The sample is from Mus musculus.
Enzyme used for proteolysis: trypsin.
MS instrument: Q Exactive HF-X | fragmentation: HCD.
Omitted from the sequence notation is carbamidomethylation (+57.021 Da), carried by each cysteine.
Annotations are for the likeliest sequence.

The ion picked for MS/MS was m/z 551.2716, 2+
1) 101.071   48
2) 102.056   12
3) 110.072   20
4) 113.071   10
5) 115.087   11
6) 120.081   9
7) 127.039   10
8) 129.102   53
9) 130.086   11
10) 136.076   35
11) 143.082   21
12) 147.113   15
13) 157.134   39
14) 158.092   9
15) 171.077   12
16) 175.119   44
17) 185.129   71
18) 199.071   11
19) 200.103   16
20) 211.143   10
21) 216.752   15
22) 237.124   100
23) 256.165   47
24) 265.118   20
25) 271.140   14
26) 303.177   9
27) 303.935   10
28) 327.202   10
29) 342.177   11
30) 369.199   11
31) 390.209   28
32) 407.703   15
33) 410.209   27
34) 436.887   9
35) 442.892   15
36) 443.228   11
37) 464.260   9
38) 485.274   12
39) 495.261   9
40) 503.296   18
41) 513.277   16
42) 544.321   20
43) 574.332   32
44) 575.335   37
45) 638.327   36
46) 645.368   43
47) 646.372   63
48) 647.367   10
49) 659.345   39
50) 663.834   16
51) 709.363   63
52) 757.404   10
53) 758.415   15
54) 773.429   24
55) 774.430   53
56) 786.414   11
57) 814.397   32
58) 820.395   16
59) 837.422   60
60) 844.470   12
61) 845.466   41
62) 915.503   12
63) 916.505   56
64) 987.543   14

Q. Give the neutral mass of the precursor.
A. In daltons, 1100.529, from (m/z − 1.00728) × 2.

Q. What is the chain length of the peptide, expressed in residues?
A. Residue count: 10.

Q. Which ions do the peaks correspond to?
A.
y1 +R	175.119
y4 +AAF	464.260
y6 +SS	638.327
y7 +A	709.363
y8 +Q	837.422
b2 +TY	265.118
y1-NH3	158.092
y8-NH3	820.395
y8-H2O++	410.209
a2	237.124
imm(Q)	101.071
imm(F)	120.081
imm(Y)	136.076

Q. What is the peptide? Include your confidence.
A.
1. TYQASSAAFR, 0.99

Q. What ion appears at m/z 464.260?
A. m/z 464.260 corresponds to y4, i.e. the last 4 residues (AAFR), charge 1+.

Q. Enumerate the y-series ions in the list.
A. y1, y4, y6, y7 and y8.

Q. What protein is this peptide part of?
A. Protein FAM168A (Fam168a, Q8BGZ2), residues 93 to 102.